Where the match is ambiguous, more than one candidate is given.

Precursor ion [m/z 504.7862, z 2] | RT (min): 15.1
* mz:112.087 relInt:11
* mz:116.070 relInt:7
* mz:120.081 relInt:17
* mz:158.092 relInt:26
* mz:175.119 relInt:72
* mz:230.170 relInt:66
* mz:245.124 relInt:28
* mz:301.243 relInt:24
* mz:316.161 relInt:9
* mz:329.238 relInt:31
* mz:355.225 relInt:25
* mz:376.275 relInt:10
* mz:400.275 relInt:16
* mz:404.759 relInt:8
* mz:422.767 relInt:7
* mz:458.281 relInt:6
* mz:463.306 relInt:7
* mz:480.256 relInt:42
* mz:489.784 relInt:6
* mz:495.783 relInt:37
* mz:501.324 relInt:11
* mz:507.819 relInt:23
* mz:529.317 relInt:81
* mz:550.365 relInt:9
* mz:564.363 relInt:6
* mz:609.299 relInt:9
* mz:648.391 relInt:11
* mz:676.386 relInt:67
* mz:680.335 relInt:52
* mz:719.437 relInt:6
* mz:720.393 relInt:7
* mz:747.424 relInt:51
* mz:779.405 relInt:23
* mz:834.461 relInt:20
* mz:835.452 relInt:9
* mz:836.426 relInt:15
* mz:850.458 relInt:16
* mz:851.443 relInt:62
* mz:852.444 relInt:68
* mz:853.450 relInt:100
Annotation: 175.12 -> y1 +R; 480.26 -> y4 +FAS; 609.30 -> y5 +E; 680.34 -> y6 +A; 329.24 -> b1 +[TMT6plex]-V; 400.28 -> b2 +A; 529.32 -> b3 +E; 676.39 -> b4 +F; 747.42 -> b5 +A; 834.46 -> b6 +S; 158.09 -> y1-NH3; 245.12 -> y2-NH3; 316.16 -> y3-NH3; 301.24 -> a1; 501.32 -> a3; 648.39 -> a4; 495.78 -> precursor-H2O(2+); 112.09 -> imm(R-NH3); 120.08 -> imm(F); 230.17 -> intact tag
Peptide call: [TMT6plex]-VAEFASR (confidence 99%)
PTMs: a TMT 6/10/11-plex tag on the N-terminus; Elemental formula: C42[13C]4H74N11[15N]O13; Calculated monoisotopic mass: 1007.5603 Da; Mass error: -2.4 ppm; Bonds covered: 6 of 6; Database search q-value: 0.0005; From protein: Plasma membrane ATPase (CTHT_0008510, G0S027); Location: 499-505; Observed mass: 1007.558 Da

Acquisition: Biological source: Thermochaetoides thermophila. Peptides were generated by digestion with trypsin. MS2 spectra: HCD, acquired on Q Exactive Plus.